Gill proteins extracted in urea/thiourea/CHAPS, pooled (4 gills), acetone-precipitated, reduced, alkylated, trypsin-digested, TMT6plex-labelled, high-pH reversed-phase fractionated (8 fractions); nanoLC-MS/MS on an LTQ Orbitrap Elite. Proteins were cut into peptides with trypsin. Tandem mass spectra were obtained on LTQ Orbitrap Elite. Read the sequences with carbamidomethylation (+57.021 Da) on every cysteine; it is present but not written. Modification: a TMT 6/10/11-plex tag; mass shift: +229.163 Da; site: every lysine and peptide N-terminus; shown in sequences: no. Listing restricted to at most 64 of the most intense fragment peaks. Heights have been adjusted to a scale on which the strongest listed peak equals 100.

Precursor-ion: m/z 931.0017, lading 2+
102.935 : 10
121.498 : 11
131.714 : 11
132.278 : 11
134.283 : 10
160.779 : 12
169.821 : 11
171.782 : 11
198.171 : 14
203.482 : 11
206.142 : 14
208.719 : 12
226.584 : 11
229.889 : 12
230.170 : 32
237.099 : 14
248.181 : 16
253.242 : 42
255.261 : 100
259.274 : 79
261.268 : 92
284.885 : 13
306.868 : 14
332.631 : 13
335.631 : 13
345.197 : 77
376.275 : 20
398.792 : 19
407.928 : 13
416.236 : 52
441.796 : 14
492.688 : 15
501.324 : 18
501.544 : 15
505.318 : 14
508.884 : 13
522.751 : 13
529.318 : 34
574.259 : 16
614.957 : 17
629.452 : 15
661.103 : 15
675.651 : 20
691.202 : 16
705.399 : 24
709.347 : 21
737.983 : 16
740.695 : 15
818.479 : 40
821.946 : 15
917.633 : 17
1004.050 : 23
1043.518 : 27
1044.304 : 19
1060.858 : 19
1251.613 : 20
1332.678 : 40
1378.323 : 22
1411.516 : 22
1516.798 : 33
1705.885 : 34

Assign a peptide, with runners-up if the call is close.
1. N(deam)ALPSSQDIAEEK (0.99)

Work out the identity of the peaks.
230.170 = tag ion, 345.197 = b1, 376.275 = y1, 416.236 = b2, 501.324 = a3, 505.318 = y2, 529.318 = b3, 705.399 = y4, 818.479 = y5, 1043.518 = b8, 1332.678 = y10, 1516.798 = y12

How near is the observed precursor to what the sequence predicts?
By calculation the m/z is 931.0014, which means an error of +0.3 ppm.

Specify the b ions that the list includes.
b1, b2, b3 and b8.